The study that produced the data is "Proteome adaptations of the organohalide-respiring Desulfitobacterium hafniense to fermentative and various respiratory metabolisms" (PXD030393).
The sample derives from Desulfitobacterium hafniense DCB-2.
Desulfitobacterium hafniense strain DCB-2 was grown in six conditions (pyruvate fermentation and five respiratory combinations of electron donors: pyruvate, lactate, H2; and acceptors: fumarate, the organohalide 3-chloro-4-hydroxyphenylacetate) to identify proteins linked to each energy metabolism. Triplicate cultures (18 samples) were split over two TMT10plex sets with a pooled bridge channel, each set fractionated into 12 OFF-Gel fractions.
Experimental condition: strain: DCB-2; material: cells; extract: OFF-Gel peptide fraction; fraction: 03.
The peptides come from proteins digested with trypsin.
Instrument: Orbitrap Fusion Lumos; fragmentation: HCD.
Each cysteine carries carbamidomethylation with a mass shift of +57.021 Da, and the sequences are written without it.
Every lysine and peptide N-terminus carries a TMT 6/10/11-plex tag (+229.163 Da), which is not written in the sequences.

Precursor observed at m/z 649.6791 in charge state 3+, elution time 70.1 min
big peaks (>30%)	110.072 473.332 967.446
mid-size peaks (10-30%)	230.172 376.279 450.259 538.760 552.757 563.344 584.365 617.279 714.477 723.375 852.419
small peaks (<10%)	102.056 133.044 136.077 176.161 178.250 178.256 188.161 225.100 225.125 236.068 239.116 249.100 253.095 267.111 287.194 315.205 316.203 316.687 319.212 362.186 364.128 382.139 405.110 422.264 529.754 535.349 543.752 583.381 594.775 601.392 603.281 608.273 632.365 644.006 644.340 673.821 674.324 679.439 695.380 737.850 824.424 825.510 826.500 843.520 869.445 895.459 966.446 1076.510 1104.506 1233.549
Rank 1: GYICEDHELQPK
Conf.: very strong
Elemental formula: C80[13C]8H137N19[15N]2O26S; Calculated mass: 1945.9973 Da; Mass error: +9.3 ppm; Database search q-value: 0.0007; Protein: Ribosomal protein L11 methyltransferase (prmA, B8FUN2); Protein positions: 65-76; Taxon: Desulfitobacterium hafniense
Marked peaks: y(2) (473.33), b(6) (967.45), imm. H (110.07), b(7) 2+ (552.76), b(8) 2+ (617.28), whole tag (230.17), y(1) (376.28), b(3) (563.34), y(3)-NH3 (584.37), b(2) (450.26), y(4) (714.48), b(5) (852.42), b(4) (723.38), y(3)-H2O (583.38), y(3) (601.39), y(5) (843.52), internal-DH-CO (225.10), y(5) 2+ (422.26), internal-HE (267.11), a(3) (535.35), internal-EDH (382.14), a(5) (824.42), internal-DH (253.10), b(9) 2+ M+1 (674.32), b(1) (287.19), b(7)-H2O 2+ (543.75), imm. C(cam) (133.04), internal-CED (405.11), b(7) (1104.51), y(5)-H2O (825.51), a(4) (695.38), b(8)-H2O 2+ (608.27), b(9) 2+ (673.82), imm. Y (136.08), internal-HE-H2O (249.10), p-NH3 3+ M+1 (644.34), b(10) 2+ (737.85), imm. E (102.06), internal-HE-CO (239.12), b(8) (1233.55), a(7) (1076.51), y(5)-NH3 (826.50), internal-EDH-H2O (364.13), p-NH3 3+ (644.01)